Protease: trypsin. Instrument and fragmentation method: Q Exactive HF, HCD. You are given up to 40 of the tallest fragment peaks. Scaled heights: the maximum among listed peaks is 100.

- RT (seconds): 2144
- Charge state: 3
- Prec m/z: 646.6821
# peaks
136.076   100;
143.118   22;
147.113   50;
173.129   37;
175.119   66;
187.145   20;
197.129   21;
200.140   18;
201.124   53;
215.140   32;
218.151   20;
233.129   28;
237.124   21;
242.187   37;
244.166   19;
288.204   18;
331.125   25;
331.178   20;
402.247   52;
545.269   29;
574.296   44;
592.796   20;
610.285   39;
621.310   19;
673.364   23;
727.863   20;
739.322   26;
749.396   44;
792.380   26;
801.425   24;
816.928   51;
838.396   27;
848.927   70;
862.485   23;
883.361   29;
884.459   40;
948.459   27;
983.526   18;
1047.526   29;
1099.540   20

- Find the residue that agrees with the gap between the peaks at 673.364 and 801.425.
  The step is 128.061; glutamine (Q) has residue mass 128.059 and matches it.

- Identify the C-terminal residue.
  R (arginine).

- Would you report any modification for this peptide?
  Yes, the peptide is modified: oxidation on M10.

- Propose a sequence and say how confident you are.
  LKLENVGHVM[+15.9949]QVGDGVAR
Probability: 99%

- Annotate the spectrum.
  848.927 (y16²⁺); 175.119 (y1); 402.247 (y4); 816.928 (y16-CH4SO²⁺); 574.296 (y6); 884.459 (y9-CH4SO); 242.187 (b2); 1047.526 (y10); 948.459 (y9); 792.380 (y15²⁺); 801.425 (y8); 673.364 (y7); 592.796 (y11²⁺); 727.863 (y14²⁺); 621.310 (y12²⁺); 983.526 (y10-CH4SO)